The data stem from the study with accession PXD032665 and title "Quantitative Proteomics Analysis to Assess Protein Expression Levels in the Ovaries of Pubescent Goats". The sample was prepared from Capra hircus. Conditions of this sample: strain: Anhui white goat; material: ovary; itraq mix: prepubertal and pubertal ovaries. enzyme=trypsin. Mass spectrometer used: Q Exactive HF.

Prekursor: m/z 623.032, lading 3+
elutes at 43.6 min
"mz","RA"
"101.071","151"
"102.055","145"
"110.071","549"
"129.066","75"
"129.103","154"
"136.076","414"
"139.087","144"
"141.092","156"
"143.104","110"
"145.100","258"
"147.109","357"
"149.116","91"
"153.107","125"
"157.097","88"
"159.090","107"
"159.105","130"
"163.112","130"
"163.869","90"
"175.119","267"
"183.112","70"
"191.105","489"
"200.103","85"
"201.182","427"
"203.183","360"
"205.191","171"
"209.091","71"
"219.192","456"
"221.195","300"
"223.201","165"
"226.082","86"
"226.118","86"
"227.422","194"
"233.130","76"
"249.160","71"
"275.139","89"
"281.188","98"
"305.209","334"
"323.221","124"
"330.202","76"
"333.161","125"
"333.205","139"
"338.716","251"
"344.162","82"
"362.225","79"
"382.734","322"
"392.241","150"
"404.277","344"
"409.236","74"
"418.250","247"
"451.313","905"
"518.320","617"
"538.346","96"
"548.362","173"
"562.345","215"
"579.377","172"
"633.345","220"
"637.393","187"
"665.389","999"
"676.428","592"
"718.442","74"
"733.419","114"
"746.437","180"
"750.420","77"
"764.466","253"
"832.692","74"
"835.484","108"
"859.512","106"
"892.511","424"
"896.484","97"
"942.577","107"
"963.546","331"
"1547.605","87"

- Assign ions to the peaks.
  y1 at 451.313, y2 at 579.377, y3 at 676.428, y3^2 at 338.716, b1 at 404.277, b2 at 518.320, b3 at 665.389, b4 at 764.466, b5 at 835.484, b6 at 892.511, b7 at 963.546, y2-NH3 at 562.345, y3-NH3^2 at 330.202, b4-H2O at 746.437, a3 at 637.393, int AGA at 200.103, immonium Q at 101.071, immonium E at 102.055, intact tag at 305.209

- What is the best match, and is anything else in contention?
  (itraq8)-VNFVAGAVEPQK(itraq8) (0.99)

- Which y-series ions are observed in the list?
  y1, y2 and y3.

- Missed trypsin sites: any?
  Zero.

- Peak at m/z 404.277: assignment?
  At m/z 404.277: b1, corresponding to the first residue (V), charge 1+.

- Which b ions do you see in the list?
  b1, b2, b3, b4, b5, b6 and b7.